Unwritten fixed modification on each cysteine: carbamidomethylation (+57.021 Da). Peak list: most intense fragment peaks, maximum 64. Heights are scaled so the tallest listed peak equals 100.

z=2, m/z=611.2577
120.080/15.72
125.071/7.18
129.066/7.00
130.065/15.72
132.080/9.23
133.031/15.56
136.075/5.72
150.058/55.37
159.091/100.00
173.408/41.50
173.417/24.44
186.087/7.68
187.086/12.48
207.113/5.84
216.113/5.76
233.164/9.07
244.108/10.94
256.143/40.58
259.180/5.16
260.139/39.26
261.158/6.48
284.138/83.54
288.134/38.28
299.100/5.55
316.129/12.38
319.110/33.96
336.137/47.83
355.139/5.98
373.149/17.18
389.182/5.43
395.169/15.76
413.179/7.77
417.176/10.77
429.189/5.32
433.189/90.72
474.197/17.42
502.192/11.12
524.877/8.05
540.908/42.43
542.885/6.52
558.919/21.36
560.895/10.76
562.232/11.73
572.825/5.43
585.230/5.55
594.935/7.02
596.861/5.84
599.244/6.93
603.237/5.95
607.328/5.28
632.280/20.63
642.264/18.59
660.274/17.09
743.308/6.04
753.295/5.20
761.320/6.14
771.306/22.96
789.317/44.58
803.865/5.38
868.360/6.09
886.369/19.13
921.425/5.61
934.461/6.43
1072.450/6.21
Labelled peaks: 150.058: y1 +M | 336.137: y2 +W | 433.189: y3 +P | 562.232: y4 +E | 288.134: b2 +TW | 417.176: b3 +E | 474.197: b4 +G | 660.274: b5 +W | 789.317: b6 +E | 886.369: b7 +P | 1072.450: b8 +W | 642.264: b5-H2O | 771.306: b6-H2O | 868.360: b7-H2O | 260.139: a2 | 389.182: a3 | 632.280: a5 | 761.320: a6 | 216.113: internal GW-CO | 244.108: internal GW | 256.143: internal PW-CO | 284.138: internal PW | 316.129: internal WE | 355.139: internal WEG-H2O | 373.149: internal WEG | 395.169: internal WEP-H2O | 413.179: internal WEP | 502.192: internal EGWE | 159.091: imm(W)
Best match: TWEGWEPWM
Confidence in the match: confident, 99%
Other candidates: none
PTMs: none
Calculated mass: 1220.4961 Da
Error: +3.9 ppm
Matched intensity: 67%
Backbone bonds with an ion: 7 of 8
Protein match: DNA-dependent protein kinase catalytic subunit (PRKDC, P78527)
Location: 4120-4128
Species: Homo sapiens
Measured neutral mass: 1220.501 Da
Stretches of unproven order: T1-W2

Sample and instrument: The sample derives from Homo sapiens. The proteins underwent trypsin digestion. Spectra from Orbitrap Fusion, fragmentation method HCD.